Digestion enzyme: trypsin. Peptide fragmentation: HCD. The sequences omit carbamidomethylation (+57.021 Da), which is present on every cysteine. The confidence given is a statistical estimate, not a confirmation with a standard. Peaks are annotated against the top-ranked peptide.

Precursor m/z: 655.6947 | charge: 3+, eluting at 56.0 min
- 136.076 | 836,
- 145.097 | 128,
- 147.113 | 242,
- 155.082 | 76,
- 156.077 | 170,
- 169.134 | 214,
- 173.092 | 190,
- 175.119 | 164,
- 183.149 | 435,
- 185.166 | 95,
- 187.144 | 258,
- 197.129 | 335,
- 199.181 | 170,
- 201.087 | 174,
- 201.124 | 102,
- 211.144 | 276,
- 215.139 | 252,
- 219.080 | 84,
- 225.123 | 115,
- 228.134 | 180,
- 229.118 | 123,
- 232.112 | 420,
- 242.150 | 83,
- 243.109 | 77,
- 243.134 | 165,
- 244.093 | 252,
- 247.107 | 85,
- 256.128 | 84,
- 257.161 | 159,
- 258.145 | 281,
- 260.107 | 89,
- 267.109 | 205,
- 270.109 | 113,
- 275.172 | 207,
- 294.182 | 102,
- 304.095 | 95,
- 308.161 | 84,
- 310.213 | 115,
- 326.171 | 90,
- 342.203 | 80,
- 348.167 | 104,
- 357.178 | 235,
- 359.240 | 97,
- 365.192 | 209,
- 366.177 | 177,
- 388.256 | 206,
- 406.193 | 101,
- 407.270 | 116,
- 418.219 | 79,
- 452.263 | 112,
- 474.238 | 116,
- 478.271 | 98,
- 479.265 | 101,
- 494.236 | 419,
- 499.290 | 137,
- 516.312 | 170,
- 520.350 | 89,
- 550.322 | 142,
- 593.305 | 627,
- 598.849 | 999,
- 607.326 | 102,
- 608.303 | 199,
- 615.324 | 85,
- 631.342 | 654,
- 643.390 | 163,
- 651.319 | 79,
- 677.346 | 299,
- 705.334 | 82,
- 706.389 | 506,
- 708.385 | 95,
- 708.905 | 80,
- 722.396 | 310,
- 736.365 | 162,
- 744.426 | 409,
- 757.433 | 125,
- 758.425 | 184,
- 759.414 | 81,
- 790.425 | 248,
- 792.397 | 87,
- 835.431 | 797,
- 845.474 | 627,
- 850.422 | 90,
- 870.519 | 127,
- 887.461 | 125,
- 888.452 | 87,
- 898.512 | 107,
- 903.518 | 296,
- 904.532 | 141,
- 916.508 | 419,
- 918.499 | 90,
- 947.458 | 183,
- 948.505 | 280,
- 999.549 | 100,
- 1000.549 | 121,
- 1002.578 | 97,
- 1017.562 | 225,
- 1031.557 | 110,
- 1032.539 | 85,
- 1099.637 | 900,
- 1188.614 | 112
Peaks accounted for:
147.113  y1
228.134  b2
257.161  y2-18
258.145  y2-17
275.172  y2
342.203  internal EVI
348.167  b3-17
357.178  internal IDQ
365.192  b3
366.177  internal HEV
388.256  y3
418.219  b7^2
479.265  internal HEVI
494.236  b4
499.290  y4-17
516.312  y4
593.305  b5
631.342  y5
706.389  b6
744.426  y6
835.431  b7
845.474  y7
916.508  y8
999.549  y9-18
1000.549  y9-18+i
1017.562  y9
1031.557  b9-18
1032.539  b9-17
Peptide call: VQHEVIELTATIDQLQK
Reliability: almost certain, 99%
PTMs: none; Error: +2.2 ppm; Matched intensity: 37%; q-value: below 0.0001; Observed mass: 1964.062 Da; Residues whose order the peaks leave open: V1-Q2
Probable second peptide in the scan: LPPVLLGTLGSDK [z=2] - b2 211.144, y4 406.193, b5 520.350, y7 677.346, y9 903.518, y10 1002.578, y11 1099.637